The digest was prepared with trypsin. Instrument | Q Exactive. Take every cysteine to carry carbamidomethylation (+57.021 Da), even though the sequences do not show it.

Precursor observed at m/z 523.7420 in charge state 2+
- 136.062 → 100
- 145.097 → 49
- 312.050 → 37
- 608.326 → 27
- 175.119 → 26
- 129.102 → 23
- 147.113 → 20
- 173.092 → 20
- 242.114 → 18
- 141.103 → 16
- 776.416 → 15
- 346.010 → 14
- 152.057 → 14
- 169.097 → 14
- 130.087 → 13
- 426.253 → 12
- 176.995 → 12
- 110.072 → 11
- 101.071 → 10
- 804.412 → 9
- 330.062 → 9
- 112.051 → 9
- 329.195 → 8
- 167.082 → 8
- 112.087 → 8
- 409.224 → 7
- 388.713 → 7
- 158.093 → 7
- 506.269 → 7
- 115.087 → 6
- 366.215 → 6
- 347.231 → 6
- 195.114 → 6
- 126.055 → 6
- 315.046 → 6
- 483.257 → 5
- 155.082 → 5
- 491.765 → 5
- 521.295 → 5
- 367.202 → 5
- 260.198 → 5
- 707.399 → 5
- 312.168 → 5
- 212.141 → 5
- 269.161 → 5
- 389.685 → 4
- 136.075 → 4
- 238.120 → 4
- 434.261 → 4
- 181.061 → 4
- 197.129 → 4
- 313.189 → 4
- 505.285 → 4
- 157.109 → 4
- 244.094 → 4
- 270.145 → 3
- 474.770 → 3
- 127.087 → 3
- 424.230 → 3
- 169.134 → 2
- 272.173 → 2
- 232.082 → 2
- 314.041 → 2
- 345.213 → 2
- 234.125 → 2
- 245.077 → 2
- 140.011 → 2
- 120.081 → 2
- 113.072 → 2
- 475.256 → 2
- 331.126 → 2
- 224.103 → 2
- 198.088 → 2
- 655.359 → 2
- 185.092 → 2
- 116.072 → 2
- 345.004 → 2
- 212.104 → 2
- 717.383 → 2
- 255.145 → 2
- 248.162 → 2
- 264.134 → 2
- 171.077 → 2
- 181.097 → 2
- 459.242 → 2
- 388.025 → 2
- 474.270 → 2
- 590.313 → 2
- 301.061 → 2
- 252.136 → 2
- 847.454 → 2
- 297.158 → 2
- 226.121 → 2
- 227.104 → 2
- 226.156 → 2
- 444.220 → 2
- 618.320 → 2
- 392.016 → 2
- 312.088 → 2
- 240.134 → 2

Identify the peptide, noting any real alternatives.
{"TAS[+79.9663]VSSSSLK": "99%"}

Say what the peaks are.
147.113 = y1 +K | 260.198 = y2 +L | 347.231 = y3 +S | 434.261 = y4 +S | 521.295 = y5 +S | 608.326 = y6 +S | 707.399 = y7 +V | 173.092 = b2 +TA | 129.102 = y1-18 | 130.087 = y1-17 | 590.313 = y6-18 | 776.416 = y8-98 | 388.713 = y8-98^2+ | 847.454 = y9-98 | 424.230 = y9-98^2+ | 155.082 = b2-18 | 242.114 = b3-98 | 145.097 = a2

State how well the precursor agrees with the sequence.
The theoretical m/z is 523.7419, which gives an error of +0.2 ppm.